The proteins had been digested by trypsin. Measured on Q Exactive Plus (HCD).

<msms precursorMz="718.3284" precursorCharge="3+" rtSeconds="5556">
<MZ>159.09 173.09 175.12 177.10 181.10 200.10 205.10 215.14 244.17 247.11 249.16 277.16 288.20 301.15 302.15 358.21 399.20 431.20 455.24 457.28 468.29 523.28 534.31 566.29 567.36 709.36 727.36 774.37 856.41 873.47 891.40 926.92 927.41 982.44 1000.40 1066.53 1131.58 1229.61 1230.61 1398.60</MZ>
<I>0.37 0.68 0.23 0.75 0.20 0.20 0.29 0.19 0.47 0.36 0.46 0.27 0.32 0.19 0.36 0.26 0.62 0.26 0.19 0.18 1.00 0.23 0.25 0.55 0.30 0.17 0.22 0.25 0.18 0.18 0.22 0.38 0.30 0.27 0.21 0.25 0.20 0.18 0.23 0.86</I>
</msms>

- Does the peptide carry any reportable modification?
  None to report.

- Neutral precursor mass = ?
  Applying (m/z − 1.00728) × 3 yields 2151.963 Da.

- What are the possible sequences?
  TAQAFVHPSDQDEGRDPPW (prob. 99%)

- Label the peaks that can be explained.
    159.09 immonium W
  173.09 b2
  205.10 y1
  301.15 b3
  302.15 y2
  399.20 y3
  455.24 internal AFVH
  727.36 y6
  856.41 y7
  891.40 y15++
  926.92 y16++
  982.44 y17-NH3++
  1398.60 y12

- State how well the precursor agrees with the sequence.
  The theoretical value, m/z 718.3276, yields a relative error of +1.1 ppm.

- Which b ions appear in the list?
  b2 and b3.